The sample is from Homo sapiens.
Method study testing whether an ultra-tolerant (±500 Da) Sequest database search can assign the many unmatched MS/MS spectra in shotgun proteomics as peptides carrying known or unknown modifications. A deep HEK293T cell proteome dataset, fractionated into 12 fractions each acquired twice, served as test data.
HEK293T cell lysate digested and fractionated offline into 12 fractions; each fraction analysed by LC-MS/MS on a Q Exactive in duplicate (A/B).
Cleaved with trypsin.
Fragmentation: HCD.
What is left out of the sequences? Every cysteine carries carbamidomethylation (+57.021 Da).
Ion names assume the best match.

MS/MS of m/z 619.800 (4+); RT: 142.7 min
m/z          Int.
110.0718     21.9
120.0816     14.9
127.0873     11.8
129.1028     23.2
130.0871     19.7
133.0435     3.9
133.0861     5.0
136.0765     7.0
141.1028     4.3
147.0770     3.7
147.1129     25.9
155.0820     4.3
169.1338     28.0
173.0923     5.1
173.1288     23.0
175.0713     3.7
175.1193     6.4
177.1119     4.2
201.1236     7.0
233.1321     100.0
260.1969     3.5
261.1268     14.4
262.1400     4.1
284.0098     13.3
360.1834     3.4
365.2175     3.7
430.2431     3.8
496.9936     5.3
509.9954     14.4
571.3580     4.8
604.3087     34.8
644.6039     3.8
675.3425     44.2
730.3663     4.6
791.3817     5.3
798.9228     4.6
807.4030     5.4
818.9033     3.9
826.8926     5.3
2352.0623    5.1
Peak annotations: y1 +K at 147.1129, y2 +D at 262.1400, y5 +GER at 604.3087, y6 +A at 675.3425, y19(3+) at 730.3663, y1-H2O at 129.1028, y1-NH3 at 130.0871, b14-H2O(2+) at 791.3817, b15-H2O(2+) at 826.8926, a2 at 173.0923
Likeliest peptide: Q[Deamidated]ASAAEDRIRELEEAMAGERDK, 55%
Measured neutral mass: 2475.171 Da